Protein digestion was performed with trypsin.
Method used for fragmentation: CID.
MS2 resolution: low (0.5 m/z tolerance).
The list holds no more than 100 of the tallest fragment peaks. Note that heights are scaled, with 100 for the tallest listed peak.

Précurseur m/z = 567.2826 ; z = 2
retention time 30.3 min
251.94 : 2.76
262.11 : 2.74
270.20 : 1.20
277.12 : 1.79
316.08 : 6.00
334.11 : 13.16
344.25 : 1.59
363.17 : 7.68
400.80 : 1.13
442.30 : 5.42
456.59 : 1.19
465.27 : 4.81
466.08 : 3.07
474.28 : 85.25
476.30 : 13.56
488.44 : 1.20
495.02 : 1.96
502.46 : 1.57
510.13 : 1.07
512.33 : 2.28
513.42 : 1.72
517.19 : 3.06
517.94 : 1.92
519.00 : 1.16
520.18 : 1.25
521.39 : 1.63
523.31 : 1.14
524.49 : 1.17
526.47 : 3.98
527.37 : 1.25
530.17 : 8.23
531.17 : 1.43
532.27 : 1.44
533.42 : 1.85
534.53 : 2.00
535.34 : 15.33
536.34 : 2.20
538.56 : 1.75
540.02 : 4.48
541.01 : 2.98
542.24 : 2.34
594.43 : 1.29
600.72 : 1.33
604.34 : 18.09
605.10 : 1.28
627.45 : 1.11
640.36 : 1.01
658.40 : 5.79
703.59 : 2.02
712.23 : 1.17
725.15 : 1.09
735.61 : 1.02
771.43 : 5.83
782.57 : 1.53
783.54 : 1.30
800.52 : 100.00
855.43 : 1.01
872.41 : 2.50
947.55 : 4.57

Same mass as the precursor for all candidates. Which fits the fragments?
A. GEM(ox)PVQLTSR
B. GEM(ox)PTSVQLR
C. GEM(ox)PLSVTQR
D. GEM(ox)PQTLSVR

Choice A (GEM(ox)PVQLTSR). Counting the matched b and y ions gives 15 for A, 8 for B, 7 for C and 7 for D.

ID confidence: 0.99
Annotation: 262.11 (y2 +SR), 363.17 (y3 +T), 476.30 (y4 +L), 604.34 (y5 +Q), 800.52 (y7 +PV), 947.55 (y8 +M(ox)), 474.28 (y8^2+), 334.11 (b3 +GEM(ox)), 530.17 (b5 +PV), 658.40 (b6 +Q), 771.43 (b7 +L), 872.41 (b8 +T), 465.27 (y8-H2O^2+), 316.08 (b3-H2O), 512.33 (b5-H2O), 531.17 (b5 isotope)